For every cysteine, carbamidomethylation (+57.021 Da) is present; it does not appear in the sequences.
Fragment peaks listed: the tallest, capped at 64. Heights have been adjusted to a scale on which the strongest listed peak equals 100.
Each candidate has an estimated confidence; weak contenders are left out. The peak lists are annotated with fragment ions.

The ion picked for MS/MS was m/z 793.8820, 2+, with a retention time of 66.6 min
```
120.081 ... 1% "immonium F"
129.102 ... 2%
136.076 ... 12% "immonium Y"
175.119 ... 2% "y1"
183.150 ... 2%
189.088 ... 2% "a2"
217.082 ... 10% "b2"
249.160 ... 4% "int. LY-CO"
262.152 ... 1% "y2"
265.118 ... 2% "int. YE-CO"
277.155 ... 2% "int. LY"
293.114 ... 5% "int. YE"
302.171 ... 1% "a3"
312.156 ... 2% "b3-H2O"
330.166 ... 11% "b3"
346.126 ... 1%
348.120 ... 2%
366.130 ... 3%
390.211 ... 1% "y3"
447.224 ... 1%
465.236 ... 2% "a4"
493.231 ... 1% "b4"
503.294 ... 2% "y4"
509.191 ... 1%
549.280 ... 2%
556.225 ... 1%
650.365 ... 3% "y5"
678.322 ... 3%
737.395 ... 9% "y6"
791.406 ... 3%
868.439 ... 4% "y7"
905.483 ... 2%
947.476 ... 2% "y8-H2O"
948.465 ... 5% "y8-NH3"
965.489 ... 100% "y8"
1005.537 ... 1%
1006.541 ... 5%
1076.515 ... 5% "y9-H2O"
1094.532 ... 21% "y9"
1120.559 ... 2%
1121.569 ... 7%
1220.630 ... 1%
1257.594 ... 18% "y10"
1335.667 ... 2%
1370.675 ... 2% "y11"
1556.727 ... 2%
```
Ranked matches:
#1 TDLYEPMSFLQSR 99%
Matched intensity: 84% | Backbone bonds with an ion: 11 of 12 | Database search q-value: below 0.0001
Another precursor seems to contribute: YSDVDTLIESTWR, charge 2, m/z 792.88; its peaks: b3 366.130, y4 549.280, y5 678.322, y6 791.406, y8 1005.537, y9 1120.559

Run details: Protease for the digest: trypsin. Instrument for these spectra: Q Exactive.